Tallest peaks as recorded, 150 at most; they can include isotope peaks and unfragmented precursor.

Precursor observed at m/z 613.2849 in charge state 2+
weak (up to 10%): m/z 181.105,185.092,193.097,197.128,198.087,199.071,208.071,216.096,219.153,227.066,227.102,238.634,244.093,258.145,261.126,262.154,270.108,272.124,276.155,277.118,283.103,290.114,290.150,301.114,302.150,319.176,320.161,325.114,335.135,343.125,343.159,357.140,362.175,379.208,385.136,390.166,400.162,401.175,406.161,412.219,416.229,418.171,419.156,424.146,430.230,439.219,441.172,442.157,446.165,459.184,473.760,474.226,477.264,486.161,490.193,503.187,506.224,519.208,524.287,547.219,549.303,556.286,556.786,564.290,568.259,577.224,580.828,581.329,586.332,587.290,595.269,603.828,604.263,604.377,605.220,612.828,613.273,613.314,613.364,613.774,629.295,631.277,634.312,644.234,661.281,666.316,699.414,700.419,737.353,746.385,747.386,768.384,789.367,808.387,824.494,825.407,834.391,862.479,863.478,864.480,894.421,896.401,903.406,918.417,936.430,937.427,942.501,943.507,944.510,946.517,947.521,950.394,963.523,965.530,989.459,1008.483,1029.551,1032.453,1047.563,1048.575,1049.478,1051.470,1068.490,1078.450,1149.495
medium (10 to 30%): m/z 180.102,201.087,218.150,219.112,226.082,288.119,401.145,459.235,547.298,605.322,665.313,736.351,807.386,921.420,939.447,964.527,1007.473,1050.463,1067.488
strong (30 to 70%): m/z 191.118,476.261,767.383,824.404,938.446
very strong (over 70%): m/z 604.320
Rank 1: SAENGYGAPGFR (0.99)
Modified residues: none
Matched intensity: 49%
Protein's organism: Chlorobaculum tepidum
Observed mass: 1224.555 Da
Order taken from the database: S1-A2, G10-R12
Explained peaks: 604.320 y6, 476.261 y4, 824.404 y8, 938.446 y9, 767.383 y7, 459.235 y4-NH3, 547.298 y5, 1050.463 y10-NH3, 201.087 internal AE, 1067.488 y10, 921.420 y9-NH3, 605.322 y6 iso1, 226.082 internal EN-H2O, 939.447 y9 iso1, 288.119 b3, 825.407 y8 iso1, 442.157 b5-NH3, 768.384 y7 iso1, 477.264 y4 iso1, 244.093 internal EN, 1049.478 y10-H2O, 283.103 internal ENG-H2O, 302.150 internal PGF, 335.135 internal NGY, 301.114 internal ENG, 1068.490 y10 iso1, 385.136 b4-NH3, 459.184 b5, 270.108 b3-H2O, 441.172 b5-H2O, 379.208 y3, 605.220 b6-NH3, 587.290 y6-NH3, 1051.470 y10-NH3 iso1, 216.096 internal EN-CO
Further peaks fit a co-eluting peptide: AFAEAAPEYEK (2+), giving 219.112 b2, 276.155 y2, 290.150 b3, 439.219 y3, 568.259 y4, 665.313 y5, 736.351 y6, 807.386 y7, 936.430 y8, 1007.473 y9

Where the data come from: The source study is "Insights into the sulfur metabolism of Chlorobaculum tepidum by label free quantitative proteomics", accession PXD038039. Sample organism: Chlorobaculum tepidum TLS. Sample conditions: material: whole cell lysate; time: 40 hours post incubation. Digestion of the proteins employed trypsin. Fragmentation by HCD.